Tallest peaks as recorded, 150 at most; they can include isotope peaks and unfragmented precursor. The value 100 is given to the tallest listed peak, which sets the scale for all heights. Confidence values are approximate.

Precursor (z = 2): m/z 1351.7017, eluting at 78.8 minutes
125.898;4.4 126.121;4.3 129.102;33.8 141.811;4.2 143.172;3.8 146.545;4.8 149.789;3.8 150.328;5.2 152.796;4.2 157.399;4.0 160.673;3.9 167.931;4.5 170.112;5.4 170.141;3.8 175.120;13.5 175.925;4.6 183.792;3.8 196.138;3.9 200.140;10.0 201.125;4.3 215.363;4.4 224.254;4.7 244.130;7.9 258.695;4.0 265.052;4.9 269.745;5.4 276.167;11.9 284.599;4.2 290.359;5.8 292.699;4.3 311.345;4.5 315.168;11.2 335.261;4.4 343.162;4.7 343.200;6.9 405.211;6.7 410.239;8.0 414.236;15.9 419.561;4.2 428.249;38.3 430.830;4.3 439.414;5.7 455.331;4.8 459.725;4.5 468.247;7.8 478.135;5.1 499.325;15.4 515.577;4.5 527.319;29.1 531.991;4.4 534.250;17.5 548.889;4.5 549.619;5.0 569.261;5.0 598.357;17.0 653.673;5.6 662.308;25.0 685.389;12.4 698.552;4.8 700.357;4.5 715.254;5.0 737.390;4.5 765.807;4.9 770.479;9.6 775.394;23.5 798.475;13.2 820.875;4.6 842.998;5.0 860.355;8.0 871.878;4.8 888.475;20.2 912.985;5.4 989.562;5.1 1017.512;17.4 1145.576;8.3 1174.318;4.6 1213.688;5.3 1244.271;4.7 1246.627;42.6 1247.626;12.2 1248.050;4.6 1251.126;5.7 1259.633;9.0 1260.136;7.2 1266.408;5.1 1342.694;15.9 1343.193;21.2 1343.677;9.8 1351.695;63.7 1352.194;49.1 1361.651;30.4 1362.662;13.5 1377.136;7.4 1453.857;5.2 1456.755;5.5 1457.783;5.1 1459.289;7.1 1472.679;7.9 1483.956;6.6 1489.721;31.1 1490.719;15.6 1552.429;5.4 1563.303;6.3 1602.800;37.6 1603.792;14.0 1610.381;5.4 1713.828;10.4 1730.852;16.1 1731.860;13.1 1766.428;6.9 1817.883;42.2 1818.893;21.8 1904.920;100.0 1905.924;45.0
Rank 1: LAKDVASLSSQLQDTQELLQEETR
Conf.: near certain, 99%
Modifications: none
Chemical formula: C113H192N32O44
Mass error: +4.4 ppm
Source protein: Myosin-11 (MYH11, P35749)
Location: 1306-1329
Taxon: Homo sapiens
Assigned peaks:
1904.920 → y16
1351.695 → prec^2
1352.194 → prec^2 13C
1905.924 → y16 13C
1246.627 → y10
1817.883 → y15
428.249 → b4
1602.800 → y13
1489.721 → y12
1361.651 → y11
527.319 → b5
662.308 → y5
775.394 → y6
1818.893 → y15 13C
1343.193 → prec-18^2 13C
888.475 → y7
534.250 → y4
1017.512 → y8
598.357 → b6
1730.852 → y14
414.236 → internal AKDV
1342.694 → prec-18^2
1490.719 → y12 13C
499.325 → a5
1603.792 → y13 13C
1362.662 → y11 13C
175.120 → y1
798.475 → b8
1731.860 → y14 13C
685.389 → b7
1247.626 → y10 13C
276.167 → y2
315.168 → internal AKD
1713.828 → y14-17
200.140 → internal AK
770.479 → a8
1259.633 → y22^2
1145.576 → y9
410.239 → b4-18
1472.679 → y12-17
244.130 → internal KD
1260.136 → y22^2 13C
343.200 → internal KDV
405.211 → y3
1251.126 → y22-17^2
1456.755 → b14
1213.688 → b12
201.125 → internal SL

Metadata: The biological source of the sample is Homo sapiens. Conditions of this sample: clinical group: histologically normal; time: fetal; material: gut; extract: basic reversed-phase peptide fractionation; method: basic reversed-phase fractionation, LTQ Orbitrap Elite; fraction: 12. Protease for the digest: trypsin. Method used for fragmentation: HCD.